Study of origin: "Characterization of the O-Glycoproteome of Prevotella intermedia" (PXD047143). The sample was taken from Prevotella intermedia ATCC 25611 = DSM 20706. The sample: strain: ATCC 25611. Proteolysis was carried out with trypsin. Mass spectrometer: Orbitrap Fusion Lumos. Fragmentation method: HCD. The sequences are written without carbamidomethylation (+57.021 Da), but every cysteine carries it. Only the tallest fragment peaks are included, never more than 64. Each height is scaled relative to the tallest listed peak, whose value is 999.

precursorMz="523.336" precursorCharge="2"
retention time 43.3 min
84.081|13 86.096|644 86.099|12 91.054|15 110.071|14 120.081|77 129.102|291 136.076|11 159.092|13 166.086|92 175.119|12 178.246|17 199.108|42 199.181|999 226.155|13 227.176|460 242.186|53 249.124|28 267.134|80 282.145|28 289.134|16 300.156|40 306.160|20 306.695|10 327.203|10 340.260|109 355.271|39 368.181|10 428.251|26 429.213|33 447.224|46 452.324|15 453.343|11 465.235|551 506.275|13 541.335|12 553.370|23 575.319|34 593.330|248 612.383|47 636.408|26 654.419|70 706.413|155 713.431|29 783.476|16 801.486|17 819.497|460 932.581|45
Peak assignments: 84.08 is immonium K-NH3 | 86.10 is immonium L/I | 120.08 is immonium F | 166.09 is y1 | 199.11 is int. PT | 199.18 is a2 | 226.16 is int. KP | 227.18 is b2 | 242.19 is int. LK | 249.12 is y2-H2O | 267.13 is y2 | 282.15 is int. PTT-H2O | 300.16 is int. PTT | 327.20 is int. KPT | 340.26 is b3 | 355.27 is int. LLK | 368.18 is y3 | 428.25 is int. KPTT | 447.22 is y4-H2O | 452.32 is int. LLKP | 453.34 is b4 | 465.24 is y4 | 575.32 is y5-H2O | 593.33 is y5 | 706.41 is y6 | 801.49 is y7-H2O | 819.50 is y7 | 932.58 is y8
Candidate: IILLKPTTF [near certain]
PTMs: none
Molecular formula: C52H88N10O12
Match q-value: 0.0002
Source protein: Peptidyl-tRNA hydrolase (pth, A0A2G8I5I4)
Position in protein: 57-65
Protein's organism: Prevotella intermedia
Order not fixed by the main ion series: none